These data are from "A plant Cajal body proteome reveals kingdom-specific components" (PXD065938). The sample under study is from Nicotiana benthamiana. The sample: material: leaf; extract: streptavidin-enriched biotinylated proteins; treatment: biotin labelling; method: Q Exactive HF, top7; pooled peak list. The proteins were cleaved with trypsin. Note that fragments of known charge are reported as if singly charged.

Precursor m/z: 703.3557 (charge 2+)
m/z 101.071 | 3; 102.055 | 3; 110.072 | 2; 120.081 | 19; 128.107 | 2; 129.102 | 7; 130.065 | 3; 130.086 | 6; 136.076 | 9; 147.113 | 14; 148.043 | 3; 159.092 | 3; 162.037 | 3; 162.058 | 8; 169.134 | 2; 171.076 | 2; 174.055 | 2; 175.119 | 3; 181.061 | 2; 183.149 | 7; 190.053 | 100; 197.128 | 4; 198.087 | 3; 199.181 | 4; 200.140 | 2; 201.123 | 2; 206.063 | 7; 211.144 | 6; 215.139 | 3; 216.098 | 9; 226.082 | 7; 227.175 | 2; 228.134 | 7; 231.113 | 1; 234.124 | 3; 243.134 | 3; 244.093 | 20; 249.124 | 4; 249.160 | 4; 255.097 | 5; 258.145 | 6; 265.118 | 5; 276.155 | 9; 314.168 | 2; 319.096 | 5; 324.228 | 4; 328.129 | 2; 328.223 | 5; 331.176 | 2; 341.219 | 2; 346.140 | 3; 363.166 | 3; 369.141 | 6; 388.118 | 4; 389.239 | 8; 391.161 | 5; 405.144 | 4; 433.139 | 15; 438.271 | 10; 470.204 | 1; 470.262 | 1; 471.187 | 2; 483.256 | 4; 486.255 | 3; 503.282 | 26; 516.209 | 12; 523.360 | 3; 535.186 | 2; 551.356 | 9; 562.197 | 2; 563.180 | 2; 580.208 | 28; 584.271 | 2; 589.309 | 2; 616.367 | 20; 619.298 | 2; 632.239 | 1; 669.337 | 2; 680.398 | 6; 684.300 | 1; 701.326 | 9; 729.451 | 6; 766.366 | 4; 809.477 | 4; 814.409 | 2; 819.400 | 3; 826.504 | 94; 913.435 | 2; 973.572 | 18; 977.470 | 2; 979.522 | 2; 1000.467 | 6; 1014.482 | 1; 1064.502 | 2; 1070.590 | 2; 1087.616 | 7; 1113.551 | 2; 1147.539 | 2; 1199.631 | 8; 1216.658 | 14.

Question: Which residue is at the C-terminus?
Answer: K, that is, lysine.

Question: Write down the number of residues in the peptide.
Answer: Its length is 11 residues.

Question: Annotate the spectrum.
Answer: imm. E at 102.055, imm. F at 120.081, y1-H2O at 129.102, y1-NH3 at 130.086, y1 at 147.113, a1 at 162.058, int. PI-CO at 183.149, b1 at 190.053, int. II-CO at 199.181, int. IN-CO at 200.140, int. PI at 211.144, int. LE-CO at 215.139, int. EN-CO at 216.098, int. EN-H2O at 226.082, int. II at 227.175, int. IN at 228.134, int. LE at 243.134, int. EN at 244.093, b2-CH4SO at 255.097, y2-H2O at 258.145, y2 at 276.155, b2 at 319.096, int. PII at 324.228, int. IIN at 341.219, b3-CH4SO at 369.141, y3 at 389.239, int. ENF at 391.161, a3 at 405.144, b3 at 433.139, int. PIIN at 438.271, int. INLE at 470.262, y4-NH3 at 486.255, y4 at 503.282, b4-CH4SO at 516.209, int. PIINL at 551.356, b4-H2O at 562.197, b4-NH3 at 563.180, b4 at 580.208, y5 at 616.367, int. PIINLE at 680.398, y6 at 729.451, y7-NH3 at 809.477, y7 at 826.504, y8 at 973.572, y9-NH3 at 1070.590, y9 at 1087.616, y10-NH3 at 1199.631, y10 at 1216.658

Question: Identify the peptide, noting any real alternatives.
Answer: [Acetyl]-M[Oxidation]ENFPIINLEK 0.99

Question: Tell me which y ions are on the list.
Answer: y1, y2, y3, y4, y5, y6, y7, y8, y9 and y10.

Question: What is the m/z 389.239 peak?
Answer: The ion at m/z 389.239 is y3, corresponding to the last 3 residues (LEK), charge 1+.

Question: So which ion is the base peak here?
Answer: The m/z 190.053 peak is b1, meaning the first residue (M), charge 1+.